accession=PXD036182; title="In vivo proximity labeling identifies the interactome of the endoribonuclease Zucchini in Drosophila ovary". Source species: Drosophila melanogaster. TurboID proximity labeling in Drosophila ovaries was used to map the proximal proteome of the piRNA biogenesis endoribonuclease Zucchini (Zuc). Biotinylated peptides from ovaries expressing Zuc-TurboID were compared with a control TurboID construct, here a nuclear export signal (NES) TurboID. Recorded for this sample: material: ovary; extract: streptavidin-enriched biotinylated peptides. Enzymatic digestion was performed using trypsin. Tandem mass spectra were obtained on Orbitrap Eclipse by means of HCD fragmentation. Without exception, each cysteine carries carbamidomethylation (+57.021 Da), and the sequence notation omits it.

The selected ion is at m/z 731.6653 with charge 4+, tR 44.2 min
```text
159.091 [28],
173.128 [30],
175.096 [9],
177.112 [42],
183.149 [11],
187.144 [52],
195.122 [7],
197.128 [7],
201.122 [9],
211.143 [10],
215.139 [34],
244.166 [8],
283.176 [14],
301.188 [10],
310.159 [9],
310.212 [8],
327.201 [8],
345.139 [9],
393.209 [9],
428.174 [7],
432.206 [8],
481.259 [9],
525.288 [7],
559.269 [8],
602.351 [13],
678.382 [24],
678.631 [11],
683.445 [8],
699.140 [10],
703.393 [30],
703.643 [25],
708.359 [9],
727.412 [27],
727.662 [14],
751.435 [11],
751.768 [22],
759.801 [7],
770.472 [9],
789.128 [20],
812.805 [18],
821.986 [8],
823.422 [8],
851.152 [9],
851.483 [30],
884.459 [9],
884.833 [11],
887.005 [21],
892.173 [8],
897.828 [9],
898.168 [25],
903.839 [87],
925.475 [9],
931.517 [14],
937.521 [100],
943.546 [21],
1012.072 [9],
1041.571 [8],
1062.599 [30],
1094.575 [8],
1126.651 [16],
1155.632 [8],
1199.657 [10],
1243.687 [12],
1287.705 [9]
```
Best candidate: ITGTDAIKTHIMAARQIASTLKTSLGPK
Estimated probability: 0.99
Also possible: none
Modifications: none | Molecular formula: C127H223N37O39S | Calculated monoisotopic mass: 2922.6325 Da | Precursor mass error: -0.1 ppm | Explained intensity: 61% | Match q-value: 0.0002 | Protein: T-complex protein 1 subunit epsilon (CCT5, Q7KKI0) | Protein positions: 29-56 | Residues the ladder does not order: M12-K22, T23-L25, P27-K28
What each peak is:
```text
159.091 [28] ?,
173.128 [30] int. SL-CO,
175.096 [9] ?,
177.112 [42] ?,
183.149 [11] ?,
187.144 [52] a2,
195.122 [7] ?,
197.128 [7] b2-H2O,
201.122 [9] int. SL,
211.143 [10] ?,
215.139 [34] b2,
244.166 [8] y2,
283.176 [14] y3-H2O,
301.188 [10] y3,
310.159 [9] ?,
310.212 [8] ?,
327.201 [8] ?,
345.139 [9] int. GTDA,
393.209 [9] ?,
428.174 [7] ?,
432.206 [8] ?,
481.259 [9] ?,
525.288 [7] ?,
559.269 [8] b6,
602.351 [13] y6,
678.382 [24] ?,
678.631 [11] ?,
683.445 [8] ?,
699.140 [10] ?,
703.393 [30] y27++++,
703.643 [25] y27++++ M+1,
708.359 [9] ?,
727.412 [27] prec-NH3++++,
727.662 [14] prec-NH3++++ M+1,
751.435 [11] y21+++,
751.768 [22] y21+++ M+1,
759.801 [7] ?,
770.472 [9] ?,
789.128 [20] y22+++,
812.805 [18] y23+++,
821.986 [8] ?,
823.422 [8] ?,
851.152 [9] y24+++,
851.483 [30] ?,
884.459 [9] ?,
884.833 [11] y25+++,
887.005 [21] y17++,
892.173 [8] ?,
897.828 [9] ?,
898.168 [25] ?,
903.839 [87] y26+++,
925.475 [9] ?,
931.517 [14] ?,
937.521 [100] y27+++,
943.546 [21] y18++,
1012.072 [9] y19++,
1041.571 [8] ?,
1062.599 [30] y20++,
1094.575 [8] ?,
1126.651 [16] y21++,
1155.632 [8] ?,
1199.657 [10] ?,
1243.687 [12] ?,
1287.705 [9] ?
```